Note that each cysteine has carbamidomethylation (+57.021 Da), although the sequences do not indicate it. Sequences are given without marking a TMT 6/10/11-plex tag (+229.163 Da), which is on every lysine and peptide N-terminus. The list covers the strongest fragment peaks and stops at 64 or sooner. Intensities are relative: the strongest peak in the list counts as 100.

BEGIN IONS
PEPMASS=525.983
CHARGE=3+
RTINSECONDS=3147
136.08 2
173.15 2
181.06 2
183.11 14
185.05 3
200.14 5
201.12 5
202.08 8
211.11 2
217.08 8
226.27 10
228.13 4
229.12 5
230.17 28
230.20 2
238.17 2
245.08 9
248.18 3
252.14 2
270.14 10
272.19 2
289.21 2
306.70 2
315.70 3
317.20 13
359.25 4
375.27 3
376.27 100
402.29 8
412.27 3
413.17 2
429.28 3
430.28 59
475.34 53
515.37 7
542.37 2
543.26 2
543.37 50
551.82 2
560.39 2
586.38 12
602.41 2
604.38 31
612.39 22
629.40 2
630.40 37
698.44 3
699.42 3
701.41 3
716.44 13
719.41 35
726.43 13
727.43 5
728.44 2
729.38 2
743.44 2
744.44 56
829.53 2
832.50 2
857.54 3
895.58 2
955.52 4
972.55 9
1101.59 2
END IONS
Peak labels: 183.11 (int LS-18), 200.14 (int NL-28), 201.12 (int LS), 202.08 (int SN), 217.08 (int DE-28), 228.13 (int NL), 229.12 (int LD), 230.17 (intact tag), 238.17 (y2^2+), 245.08 (int DE), 289.21 (a1), 317.20 (b1), 359.25 (y1-17), 376.27 (y1), 402.29 (a2), 412.27 (b2-18), 430.28 (b2), 475.34 (y2), 515.37 (a3), 543.37 (b3), 586.38 (y3-18), 602.41 (a4), 604.38 (y3), 612.39 (b4-18), 630.40 (b4), 701.41 (y4-18), 716.44 (a5), 719.41 (y4), 726.43 (b5-18), 744.44 (b5), 832.50 (y5), 955.52 (b7-17), 972.55 (b7), 1101.59 (b8)
Leading candidate: SLLSNLDEVK
Est. probability: 99%
Modified residues: only the fixed ones
Monoisotopic mass: 1574.9285 Da
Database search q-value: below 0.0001
Source protein: Programmed cell death 6-interacting protein (PDCD6IP, Q8WUM4)
Residues: 554-563
Taxon: Homo sapiens
Order taken from the database: none

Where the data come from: The sample derives from Homo sapiens. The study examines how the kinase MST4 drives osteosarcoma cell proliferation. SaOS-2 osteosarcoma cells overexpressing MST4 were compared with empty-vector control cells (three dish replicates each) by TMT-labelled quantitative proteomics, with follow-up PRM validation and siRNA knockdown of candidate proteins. The sample: strain: SaOS-2; material: osteosarcoma cells; tmt mix: MST4 overexpression and empty vector control, three replicates each. Digested with trypsin. Run on Orbitrap Fusion, fragmented with HCD.